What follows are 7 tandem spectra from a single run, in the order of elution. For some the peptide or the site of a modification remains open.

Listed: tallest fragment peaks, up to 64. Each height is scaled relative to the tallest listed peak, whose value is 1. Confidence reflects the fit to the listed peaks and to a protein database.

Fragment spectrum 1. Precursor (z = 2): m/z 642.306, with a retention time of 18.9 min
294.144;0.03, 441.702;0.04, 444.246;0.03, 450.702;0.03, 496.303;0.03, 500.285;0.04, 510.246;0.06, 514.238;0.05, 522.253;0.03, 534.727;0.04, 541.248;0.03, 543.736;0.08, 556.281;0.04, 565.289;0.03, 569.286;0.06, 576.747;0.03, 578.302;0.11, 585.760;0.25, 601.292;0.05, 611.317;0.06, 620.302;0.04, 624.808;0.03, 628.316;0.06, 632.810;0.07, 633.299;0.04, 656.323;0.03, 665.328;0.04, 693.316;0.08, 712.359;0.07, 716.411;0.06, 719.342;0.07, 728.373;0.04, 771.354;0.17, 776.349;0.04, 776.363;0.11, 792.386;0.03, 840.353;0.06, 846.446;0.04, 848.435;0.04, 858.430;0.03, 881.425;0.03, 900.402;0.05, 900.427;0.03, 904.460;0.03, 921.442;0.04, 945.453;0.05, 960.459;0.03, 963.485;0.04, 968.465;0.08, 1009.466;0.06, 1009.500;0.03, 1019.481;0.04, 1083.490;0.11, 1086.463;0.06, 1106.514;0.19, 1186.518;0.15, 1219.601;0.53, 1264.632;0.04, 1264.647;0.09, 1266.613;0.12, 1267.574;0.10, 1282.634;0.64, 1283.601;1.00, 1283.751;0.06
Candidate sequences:
#1 ISDKM(+15.99)EEM(+15.99)LR, probable, 90%
Assigned peaks:
444.246,b4
500.285,y4-CH4SO
576.747,y9-H2O²⁺
585.760,y9²⁺
633.299,parent-H2O²⁺
656.323,b6-CH4SO
693.316,y5
776.363,y6-CH4SO
840.353,y6
904.460,y7-CH4SO
968.465,y7
1019.481,y8-CH4SO
1083.490,y8
1106.514,y9-CH4SO
1283.601,parent

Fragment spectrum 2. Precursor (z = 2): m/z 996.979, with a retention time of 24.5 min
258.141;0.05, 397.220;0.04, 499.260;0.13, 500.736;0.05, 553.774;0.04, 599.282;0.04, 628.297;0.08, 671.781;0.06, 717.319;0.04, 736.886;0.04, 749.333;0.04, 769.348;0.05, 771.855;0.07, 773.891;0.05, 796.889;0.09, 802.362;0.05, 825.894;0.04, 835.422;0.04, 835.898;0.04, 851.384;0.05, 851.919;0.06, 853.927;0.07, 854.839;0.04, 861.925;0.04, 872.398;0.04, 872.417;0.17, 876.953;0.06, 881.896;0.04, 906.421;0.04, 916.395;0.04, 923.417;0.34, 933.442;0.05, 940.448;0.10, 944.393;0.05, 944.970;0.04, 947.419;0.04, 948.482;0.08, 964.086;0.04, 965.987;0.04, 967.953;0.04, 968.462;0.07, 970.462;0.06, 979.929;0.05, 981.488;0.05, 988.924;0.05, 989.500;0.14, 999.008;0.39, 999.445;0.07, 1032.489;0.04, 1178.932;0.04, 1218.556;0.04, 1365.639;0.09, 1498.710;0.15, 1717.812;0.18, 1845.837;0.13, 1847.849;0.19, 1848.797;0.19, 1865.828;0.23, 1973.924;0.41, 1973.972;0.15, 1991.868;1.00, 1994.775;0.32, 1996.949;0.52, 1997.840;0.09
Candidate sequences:
#1 ITREEQDQFAFESHQK, probable, 90%
Assigned peaks:
258.141,y2-NH3
499.260,y4
500.736,b8²⁺
628.297,y5
851.384,b14-NH3²⁺
872.417,b7
940.448,y15²⁺
1218.556,b10
1365.639,b11

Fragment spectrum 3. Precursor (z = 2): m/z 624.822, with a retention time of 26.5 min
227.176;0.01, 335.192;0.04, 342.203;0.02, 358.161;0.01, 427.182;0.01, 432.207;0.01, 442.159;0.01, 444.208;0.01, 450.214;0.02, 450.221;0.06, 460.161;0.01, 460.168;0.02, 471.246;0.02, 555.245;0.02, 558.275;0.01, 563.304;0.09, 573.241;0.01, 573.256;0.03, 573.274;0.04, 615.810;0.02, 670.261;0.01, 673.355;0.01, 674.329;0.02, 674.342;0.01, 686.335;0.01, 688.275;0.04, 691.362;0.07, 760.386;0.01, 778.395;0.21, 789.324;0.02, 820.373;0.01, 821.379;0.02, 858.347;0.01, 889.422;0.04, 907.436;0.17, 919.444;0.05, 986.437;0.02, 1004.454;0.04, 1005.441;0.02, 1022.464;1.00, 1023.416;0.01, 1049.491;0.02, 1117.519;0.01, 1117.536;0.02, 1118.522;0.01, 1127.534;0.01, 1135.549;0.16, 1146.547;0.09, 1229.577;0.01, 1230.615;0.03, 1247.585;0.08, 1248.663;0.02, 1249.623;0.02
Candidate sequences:
#1 IIDESQLDTSK, secure, 99%
Assigned peaks:
227.176,b2
335.192,y3
342.203,b3
358.161,int IDE
432.207,y4-H2O
444.208,int SQLD
450.221,y4
460.168,int DESQ
471.246,b4
558.275,b5
563.304,y5
615.810,parent-H2O²⁺
673.355,y6-H2O
674.329,y6-NH3
686.335,b6
691.362,y6
760.386,y7-H2O
778.395,y7
889.422,y8-H2O
907.436,y8
1004.454,y9-H2O
1005.441,y9-NH3
1022.464,y9
1117.536,y10-H2O
1118.522,y10-NH3
1135.549,y10

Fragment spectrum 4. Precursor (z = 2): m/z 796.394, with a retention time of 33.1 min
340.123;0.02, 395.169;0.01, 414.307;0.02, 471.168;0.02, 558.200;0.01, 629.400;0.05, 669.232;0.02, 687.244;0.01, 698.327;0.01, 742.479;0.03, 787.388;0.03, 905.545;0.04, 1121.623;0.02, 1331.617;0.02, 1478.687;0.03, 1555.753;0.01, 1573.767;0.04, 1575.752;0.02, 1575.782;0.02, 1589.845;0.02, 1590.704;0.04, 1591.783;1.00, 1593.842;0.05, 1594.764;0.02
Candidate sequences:
#1 IFGENHVPEFSSTK, uncertain, 60%
Assigned peaks:
698.327,b6
787.388,parent-H2O²⁺
1331.617,y12
1478.687,y13
1591.783,parent

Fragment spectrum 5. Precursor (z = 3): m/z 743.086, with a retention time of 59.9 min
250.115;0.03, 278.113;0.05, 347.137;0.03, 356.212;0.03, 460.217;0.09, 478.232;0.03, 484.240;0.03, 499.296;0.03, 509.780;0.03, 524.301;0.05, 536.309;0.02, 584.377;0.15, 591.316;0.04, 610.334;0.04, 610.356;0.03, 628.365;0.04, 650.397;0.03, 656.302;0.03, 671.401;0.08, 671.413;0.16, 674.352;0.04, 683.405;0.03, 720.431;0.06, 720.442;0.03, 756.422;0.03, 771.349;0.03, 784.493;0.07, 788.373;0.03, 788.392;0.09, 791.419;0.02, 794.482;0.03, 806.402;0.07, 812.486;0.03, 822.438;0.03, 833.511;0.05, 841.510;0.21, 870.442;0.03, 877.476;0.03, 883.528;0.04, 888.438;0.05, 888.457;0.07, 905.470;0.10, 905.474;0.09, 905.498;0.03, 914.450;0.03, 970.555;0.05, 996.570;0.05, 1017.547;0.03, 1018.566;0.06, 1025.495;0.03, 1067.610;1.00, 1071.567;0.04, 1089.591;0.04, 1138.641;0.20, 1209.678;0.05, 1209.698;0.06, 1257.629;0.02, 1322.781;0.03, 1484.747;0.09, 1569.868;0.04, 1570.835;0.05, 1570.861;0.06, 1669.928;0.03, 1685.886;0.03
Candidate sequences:
#1 NYSLITNVLAAPEGISPLQVK, secure, 99%
Assigned peaks:
250.115,a2
278.113,b2
347.137,b3-H2O
460.217,b4-H2O
478.232,b4
484.240,int PEGIS
584.377,y5
591.316,b5
671.413,y6
674.352,b6-H2O
784.493,y7
788.392,b7-H2O
806.402,b7
841.510,y8
877.476,a8
888.438,b8-NH3
905.474,b8
970.555,y9
1018.566,b9
1067.610,y10
1071.567,b10-H2O
1089.591,b10
1138.641,y11
1209.678,y12
1322.781,y13

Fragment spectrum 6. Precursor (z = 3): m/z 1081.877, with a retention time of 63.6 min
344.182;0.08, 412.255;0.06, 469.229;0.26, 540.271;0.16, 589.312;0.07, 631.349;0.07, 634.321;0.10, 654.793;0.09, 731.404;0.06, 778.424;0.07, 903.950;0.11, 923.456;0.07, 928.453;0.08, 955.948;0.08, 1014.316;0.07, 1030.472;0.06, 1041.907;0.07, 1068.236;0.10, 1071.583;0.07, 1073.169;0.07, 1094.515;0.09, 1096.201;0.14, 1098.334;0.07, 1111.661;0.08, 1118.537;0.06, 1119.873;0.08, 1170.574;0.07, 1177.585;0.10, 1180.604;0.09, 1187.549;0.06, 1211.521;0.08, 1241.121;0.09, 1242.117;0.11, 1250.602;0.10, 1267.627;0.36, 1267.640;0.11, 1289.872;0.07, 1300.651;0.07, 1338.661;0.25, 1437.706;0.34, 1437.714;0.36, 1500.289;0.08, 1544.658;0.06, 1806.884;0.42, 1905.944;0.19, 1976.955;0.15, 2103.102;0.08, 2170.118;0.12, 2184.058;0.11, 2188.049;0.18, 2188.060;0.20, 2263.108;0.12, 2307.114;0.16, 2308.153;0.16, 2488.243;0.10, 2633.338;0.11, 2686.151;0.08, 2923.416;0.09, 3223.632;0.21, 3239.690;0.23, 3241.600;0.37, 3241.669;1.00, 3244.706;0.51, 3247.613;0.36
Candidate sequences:
#1 LLPLSDNQMYYVPLEEAPYQTFANELGK, probable, 90%
Assigned peaks:
469.229,int PLEE
540.271,int PLEEA
631.349,y6
634.321,y11²⁺
778.424,y7
903.950,y16²⁺
1170.574,y10
1250.602,y11-NH3
1267.627,y11
1338.661,b11
1437.706,b12
1806.884,y16
1905.944,b16
1976.955,b17

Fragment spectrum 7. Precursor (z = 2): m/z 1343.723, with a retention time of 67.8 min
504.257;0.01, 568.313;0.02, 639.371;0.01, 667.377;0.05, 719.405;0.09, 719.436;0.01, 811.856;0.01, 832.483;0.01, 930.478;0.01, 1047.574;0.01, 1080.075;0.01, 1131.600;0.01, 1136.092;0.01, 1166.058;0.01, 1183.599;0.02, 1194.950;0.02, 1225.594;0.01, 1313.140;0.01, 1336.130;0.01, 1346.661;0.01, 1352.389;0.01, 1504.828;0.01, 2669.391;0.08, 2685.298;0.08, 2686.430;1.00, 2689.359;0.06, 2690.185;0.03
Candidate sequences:
#1 SPVNGIVSNSEVLTEISQLPTLFNK, probable, 90%
Assigned peaks:
568.313,b6
667.377,b7
719.405,y6
832.483,y7
1047.574,y9
1183.599,b12
2686.430,parent

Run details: The sample originates from Chryseobacterium nematophagum. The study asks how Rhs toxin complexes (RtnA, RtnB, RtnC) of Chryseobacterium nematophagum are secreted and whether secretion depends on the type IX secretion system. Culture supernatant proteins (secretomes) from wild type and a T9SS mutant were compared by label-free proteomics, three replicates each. Conditions of this sample: material: culture supernatant (secreted proteins); time: overnight culture; extract: TCA precipitation. The digest was prepared with trypsin. The instrument was timsTOF HT.